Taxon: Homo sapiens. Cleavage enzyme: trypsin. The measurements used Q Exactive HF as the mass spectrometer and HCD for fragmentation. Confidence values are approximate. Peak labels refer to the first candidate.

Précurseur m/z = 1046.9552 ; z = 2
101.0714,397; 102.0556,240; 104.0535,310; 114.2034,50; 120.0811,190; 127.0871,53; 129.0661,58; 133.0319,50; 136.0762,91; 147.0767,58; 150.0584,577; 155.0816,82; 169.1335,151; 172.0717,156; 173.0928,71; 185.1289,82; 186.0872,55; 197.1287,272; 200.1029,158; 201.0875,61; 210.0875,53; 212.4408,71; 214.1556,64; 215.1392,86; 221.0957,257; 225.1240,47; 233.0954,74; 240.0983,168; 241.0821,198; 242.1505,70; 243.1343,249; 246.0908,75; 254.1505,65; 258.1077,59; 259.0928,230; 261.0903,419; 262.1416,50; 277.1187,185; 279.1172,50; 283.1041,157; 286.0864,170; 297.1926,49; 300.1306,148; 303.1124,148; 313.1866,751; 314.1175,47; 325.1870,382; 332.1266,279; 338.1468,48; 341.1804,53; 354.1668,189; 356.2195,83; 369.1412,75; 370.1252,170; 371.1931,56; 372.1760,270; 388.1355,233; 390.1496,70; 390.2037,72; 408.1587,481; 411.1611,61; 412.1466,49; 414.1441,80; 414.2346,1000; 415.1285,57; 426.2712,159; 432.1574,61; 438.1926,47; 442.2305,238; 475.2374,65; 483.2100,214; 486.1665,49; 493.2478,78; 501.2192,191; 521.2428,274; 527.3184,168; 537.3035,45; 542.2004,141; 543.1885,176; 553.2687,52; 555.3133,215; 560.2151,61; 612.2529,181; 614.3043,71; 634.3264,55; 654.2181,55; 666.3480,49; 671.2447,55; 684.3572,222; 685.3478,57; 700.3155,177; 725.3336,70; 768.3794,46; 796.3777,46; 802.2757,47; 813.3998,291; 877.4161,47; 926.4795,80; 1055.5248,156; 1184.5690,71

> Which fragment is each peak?
| m/z | ion |
|---|---|
| 150.0584 | y1 +M |
| 221.0957 | y2 +A |
| 185.1289 | b2 +IA |
| 313.1866 | b3 +Q |
| 426.2712 | b4 +L |
| 555.3133 | b5 +E |
| 684.3572 | b6 +E |
| 813.3998 | b7 +E |
| 926.4795 | b8 +L |
| 1055.5248 | b9 +E |
| 1184.5690 | b10 +E |
| 332.1266 | y3-18 |
| 537.3035 | b5-18 |
| 666.3480 | b6-18 |
| 796.3777 | b7-17 |
| 527.3184 | a5 |
| 300.1306 | int(QGN) |
| 303.1124 | int(GNM) |
| 354.1668 | int(LEE-18) |
| 370.1252 | int(EEE-18) |
| 371.1931 | int(QLE) |
| 372.1760 | int(LEE) |
| 388.1355 | int(EEE) |
| 432.1574 | int(GNME) |
| 442.2305 | int(AQLE) |
| 501.2192 | int(LEEE) |
| 101.0714 | Imm-Q |
| 102.0556 | Imm-E |
| 104.0535 | Imm-M |

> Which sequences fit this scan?
IAQLEEELEEEQGNMEAM [near certain]

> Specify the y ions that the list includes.
y1 and y2.